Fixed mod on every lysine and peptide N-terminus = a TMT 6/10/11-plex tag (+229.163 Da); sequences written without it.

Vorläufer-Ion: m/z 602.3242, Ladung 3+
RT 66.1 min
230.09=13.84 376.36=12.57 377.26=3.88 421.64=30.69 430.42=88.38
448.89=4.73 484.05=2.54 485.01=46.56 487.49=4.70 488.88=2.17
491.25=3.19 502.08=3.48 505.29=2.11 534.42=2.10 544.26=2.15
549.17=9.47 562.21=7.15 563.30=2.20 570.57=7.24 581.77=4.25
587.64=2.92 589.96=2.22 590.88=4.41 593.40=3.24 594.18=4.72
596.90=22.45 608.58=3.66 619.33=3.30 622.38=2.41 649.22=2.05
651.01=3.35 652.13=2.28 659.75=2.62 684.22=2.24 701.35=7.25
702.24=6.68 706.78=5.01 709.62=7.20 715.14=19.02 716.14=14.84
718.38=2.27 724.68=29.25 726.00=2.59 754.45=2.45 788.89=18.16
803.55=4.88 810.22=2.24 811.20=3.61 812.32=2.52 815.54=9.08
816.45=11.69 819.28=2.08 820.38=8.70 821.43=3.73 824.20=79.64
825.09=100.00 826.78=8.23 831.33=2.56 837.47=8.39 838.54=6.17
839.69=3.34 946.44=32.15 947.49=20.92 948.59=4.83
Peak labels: 376.36 y1, 485.01 b6++, 491.25 b2, 505.29 y2, 549.17 b7++, 619.33 b3, 715.14 y10++, 718.38 b4, 820.38 y5-NH3, 821.43 y5-NH3 13C, 837.47 y5
Putative IDs:
#1 FNQVLDQFGEK plus a sodium ion in place of a proton (+21.982 Da), site not determined: weak
Neutral mass: 1803.951 Da

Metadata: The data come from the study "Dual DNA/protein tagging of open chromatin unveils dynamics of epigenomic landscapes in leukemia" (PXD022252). This one is from Homo sapiens. The peptides result from digestion with trypsin. The measurements used LTQ Orbitrap as the mass spectrometer and CID for fragmentation. Fragment masses are of low resolution, good to about 0.5 m/z.